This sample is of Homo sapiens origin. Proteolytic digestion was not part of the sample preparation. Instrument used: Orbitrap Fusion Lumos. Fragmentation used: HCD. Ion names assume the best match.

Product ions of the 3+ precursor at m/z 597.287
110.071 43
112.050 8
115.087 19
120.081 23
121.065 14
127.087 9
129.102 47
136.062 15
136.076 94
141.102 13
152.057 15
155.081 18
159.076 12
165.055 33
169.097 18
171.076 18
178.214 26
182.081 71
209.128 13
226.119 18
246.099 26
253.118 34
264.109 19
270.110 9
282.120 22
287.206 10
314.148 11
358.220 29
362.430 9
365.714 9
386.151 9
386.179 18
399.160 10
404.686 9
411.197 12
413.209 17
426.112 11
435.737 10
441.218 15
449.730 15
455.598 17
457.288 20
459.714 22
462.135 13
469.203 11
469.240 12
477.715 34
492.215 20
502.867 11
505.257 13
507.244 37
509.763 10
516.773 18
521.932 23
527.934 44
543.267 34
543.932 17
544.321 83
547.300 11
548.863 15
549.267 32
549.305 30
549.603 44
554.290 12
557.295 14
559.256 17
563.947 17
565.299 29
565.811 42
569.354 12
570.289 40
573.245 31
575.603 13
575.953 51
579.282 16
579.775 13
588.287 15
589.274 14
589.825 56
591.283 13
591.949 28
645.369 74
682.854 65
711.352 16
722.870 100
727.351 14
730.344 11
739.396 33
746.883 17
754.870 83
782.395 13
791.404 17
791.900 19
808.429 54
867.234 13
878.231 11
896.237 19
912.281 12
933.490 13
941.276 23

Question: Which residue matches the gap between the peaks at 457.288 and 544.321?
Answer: A residue mass of 87.032, that of serine (S), matches the observed gap of 87.033.

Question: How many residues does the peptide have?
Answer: The peptide has 15 residues.

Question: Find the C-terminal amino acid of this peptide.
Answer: P = proline.

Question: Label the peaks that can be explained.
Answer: y1 115.09; y3 358.22; y4 457.29; y5 544.32; y6 645.37; y7 808.43; y11^2+ 711.35; y12^2+ 754.87; y13^3+ 549.27; b3 282.12; b9^2+ 573.25; y7-NH3 791.40; y12-CH4SO^2+ 722.87; b3-H2O 264.11; parent-CH4SO^3+ 575.95; parent-H2O^3+ 591.28; imm. H 110.07; imm. F 120.08; imm. Y 136.08; y13^3+ 13C 549.60

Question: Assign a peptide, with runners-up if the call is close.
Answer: GSHSM[Oxidation]RYFYTSVSRP-[Amidated]
Assignment confidence: 0.99